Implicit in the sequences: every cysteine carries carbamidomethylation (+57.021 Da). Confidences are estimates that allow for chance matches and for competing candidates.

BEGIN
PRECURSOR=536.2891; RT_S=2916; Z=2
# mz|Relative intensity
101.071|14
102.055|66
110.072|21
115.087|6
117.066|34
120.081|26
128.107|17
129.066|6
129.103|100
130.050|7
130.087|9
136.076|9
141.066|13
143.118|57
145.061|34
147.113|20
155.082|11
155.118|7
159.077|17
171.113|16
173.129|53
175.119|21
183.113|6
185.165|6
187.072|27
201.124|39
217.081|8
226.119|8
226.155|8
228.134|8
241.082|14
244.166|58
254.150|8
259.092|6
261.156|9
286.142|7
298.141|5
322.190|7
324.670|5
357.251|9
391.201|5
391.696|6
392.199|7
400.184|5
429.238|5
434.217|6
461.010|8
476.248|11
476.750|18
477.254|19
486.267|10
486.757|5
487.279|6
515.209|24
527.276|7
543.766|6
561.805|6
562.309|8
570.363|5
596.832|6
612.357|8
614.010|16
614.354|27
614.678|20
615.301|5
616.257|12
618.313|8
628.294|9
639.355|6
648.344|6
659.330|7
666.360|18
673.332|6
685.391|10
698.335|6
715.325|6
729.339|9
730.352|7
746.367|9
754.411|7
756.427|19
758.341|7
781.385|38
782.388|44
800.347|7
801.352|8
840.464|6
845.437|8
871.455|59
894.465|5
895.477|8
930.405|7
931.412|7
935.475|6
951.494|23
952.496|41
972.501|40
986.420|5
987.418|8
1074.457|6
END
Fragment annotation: 147.113 is y1 +K; 244.166 is y2 +P; 357.251 is y3 +I; 570.363 is y5 +NV; 685.391 is y6 +D; 756.427 is y7 +A; 871.455 is y8 +D; 972.501 is y9 +T; 486.757 is y9^2; 201.124 is b2 +VT; 616.257 is b6; 715.325 is b7 +V; 129.103 is y1-H2O; 130.087 is y1-NH3; 226.155 is y2-H2O; 183.113 is b2-H2O; 298.141 is b3-H2O; 173.129 is a2; 400.184 is internal ADNV
Ranking:
#1 VTDADNVIPK (0.99)
Modifications: none; Chemical formula: C46H78N12O17; Calculated monoisotopic mass: 1070.5608 Da; Precursor mass error: +2.7 ppm; Bond coverage: 9 of 9; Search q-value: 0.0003; Measured neutral mass: 1070.564 Da

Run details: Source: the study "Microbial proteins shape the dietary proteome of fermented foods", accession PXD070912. The enzyme used for digestion was trypsin. Instrument = Orbitrap Exploris 480; fragmentation = HCD.